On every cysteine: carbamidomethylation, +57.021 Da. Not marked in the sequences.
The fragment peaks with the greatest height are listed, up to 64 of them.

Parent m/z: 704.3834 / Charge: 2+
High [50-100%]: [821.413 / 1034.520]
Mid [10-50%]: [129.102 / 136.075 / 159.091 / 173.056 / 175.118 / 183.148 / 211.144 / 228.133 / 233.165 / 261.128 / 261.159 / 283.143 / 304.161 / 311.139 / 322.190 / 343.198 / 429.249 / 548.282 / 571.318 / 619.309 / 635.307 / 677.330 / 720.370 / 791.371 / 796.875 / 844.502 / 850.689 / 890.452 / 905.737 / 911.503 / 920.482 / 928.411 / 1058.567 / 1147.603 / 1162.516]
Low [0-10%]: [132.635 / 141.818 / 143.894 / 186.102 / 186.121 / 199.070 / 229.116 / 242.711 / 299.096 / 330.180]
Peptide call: FLLNVTTAPEFR (confidence 99%)
Molecular formula: C66H102N16O18
Error: -2.5 ppm
Explained intensity: 46%
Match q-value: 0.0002
Species: Homo sapiens
Peptide ends: one end was not made by the enzyme
Marked peaks: y1 +R 175.118 | y2 +F 322.190 | y4 +PE 548.282 | y5 +A 619.309 | y6 +T 720.370 | y7 +T 821.413 | y8 +V 920.482 | y9 +N 1034.520 | y10 +L 1147.603 | b2 +FL 261.159 | a2 233.165 | internal-LN 228.133

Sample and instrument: Species sampled: Homo sapiens. Experimental condition: material: retinal pigment epithelium, organelle-enriched fraction; clinical group: no AMD (Minnesota Grading System stage 1). Enzyme used for proteolysis: trypsin. Data acquired on Orbitrap Fusion Lumos.